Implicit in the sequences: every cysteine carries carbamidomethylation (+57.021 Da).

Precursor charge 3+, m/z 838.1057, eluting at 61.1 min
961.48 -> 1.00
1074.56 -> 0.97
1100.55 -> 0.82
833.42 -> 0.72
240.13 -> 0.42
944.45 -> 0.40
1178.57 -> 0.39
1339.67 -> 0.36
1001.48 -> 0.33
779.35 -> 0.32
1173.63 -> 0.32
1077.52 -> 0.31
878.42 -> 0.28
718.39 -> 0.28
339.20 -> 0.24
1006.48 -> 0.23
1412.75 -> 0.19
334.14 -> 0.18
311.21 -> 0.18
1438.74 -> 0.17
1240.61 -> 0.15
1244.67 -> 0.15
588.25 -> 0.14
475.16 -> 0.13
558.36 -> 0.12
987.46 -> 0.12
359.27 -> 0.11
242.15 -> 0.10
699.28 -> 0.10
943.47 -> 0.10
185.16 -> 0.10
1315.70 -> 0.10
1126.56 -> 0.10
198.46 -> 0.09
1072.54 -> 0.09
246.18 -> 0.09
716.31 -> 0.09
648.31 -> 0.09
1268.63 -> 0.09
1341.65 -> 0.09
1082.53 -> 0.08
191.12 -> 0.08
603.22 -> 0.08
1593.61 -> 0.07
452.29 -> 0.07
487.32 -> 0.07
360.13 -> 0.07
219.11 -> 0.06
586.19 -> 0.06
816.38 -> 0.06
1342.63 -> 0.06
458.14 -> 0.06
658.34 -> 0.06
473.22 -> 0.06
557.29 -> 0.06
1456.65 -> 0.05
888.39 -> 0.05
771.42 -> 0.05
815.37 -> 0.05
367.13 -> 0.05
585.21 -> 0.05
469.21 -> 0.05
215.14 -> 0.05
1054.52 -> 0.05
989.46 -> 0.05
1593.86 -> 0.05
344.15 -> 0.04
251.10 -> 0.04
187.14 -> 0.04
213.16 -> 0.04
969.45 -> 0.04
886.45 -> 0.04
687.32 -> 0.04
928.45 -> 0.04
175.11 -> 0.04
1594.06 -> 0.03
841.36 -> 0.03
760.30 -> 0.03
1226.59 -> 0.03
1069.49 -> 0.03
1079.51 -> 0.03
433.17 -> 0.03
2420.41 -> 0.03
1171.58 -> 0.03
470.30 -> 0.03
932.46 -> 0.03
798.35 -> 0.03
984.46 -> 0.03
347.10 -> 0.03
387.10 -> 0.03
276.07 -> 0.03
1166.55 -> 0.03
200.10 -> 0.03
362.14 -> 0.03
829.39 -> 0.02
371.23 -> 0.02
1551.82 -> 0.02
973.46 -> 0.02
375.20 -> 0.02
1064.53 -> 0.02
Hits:
#1 LKEGETLDDVPAAVIQDCAQLVK | almost certain
Molecular formula: C108H182N28O38S
Backbone bonds with an ion: 18 of 22
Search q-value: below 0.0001
From protein: Coiled-coil domain-containing protein 25 (A0A3Q0KDR2)
Protein's organism: Schistosoma mansoni
Peak assignments: y2 at 246.18, y3 at 359.27, y4 at 487.32, y5 at 558.36, y6 at 718.39, y7 at 833.42, y8 at 961.48, y9 at 1074.56, y10 at 1173.63, y11 at 1244.67, y12 at 1315.70, y13 at 1412.75, b3 at 371.23, b5 at 557.29, b6 at 658.34, b7 at 771.42, b8 at 886.45, b9 at 1001.48, b10 at 1100.55, b12 at 1268.63, b13 at 1339.67, b14 at 1438.74, b15 at 1551.82, b20(2+) at 1077.52, y4-NH3 at 470.30, y7-NH3 at 816.38, y8-H2O at 943.47, y8-NH3 at 944.45, b9-NH3 at 984.46, b10-H2O at 1082.53, b18-NH3(2+) at 969.45, int(VI-CO) at 185.16, int(TL-CO) at 187.14, int(AQ) at 200.10, int(VI) at 213.16, int(TL) at 215.14, int(PAA) at 240.13, int(IQ) at 242.15, int(DC) at 276.07, int(VPAA) at 339.20, int(LDD) at 344.15, int(DCA) at 347.10, int(CAQ) at 360.13, int(PAAVI) at 452.29, int(CAQL) at 473.22, int(QDCA) at 475.16

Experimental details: The sample was sourced from Schistosoma mansoni. Protease used: trypsin.